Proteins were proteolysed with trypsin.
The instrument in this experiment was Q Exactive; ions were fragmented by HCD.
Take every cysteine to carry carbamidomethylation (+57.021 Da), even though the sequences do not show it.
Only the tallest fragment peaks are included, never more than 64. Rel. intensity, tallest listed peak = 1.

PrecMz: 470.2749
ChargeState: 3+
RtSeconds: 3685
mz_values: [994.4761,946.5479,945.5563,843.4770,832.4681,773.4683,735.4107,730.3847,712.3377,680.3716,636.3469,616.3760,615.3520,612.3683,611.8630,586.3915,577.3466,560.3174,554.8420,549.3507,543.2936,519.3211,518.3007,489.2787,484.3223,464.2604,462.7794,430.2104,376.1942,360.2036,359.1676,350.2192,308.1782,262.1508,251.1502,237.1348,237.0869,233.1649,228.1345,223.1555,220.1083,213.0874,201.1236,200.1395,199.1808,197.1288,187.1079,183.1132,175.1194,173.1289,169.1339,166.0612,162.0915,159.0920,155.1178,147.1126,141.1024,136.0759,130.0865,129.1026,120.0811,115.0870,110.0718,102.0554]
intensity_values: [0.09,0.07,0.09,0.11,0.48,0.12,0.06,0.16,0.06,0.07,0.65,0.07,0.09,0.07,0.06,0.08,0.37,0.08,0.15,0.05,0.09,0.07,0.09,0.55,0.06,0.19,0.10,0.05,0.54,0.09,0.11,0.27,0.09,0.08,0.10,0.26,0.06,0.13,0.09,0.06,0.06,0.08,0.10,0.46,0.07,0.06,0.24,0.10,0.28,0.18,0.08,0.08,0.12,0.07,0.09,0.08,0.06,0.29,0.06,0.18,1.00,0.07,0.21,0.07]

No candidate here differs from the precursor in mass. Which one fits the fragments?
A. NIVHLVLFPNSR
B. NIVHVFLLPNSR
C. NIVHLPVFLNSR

It's C: NIVHLPVFLNSR.

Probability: 99%
Peak labels:
  120.0811 F immonium
  636.3469 y5+
  489.2787 y4+
  376.1942 y3+
  832.4681 y7+
  200.1395 a2+
  577.3466 b5+
  175.1194 y1+
  350.2192 IVH internal
  237.1348 VH internal
  110.0718 H immonium
  464.2604 b4+
  773.4683 b7+
  359.1676 y3-NH3+
  251.1502 HL internal
  228.1345 b2+
  945.5563 y8+
  560.3174 b5-NH3+
  262.1508 y2+
  169.1339 PV-CO internal
  735.4107 y6+
  223.1555 HL-CO internal
  197.1288 PV internal
  549.3507 a5+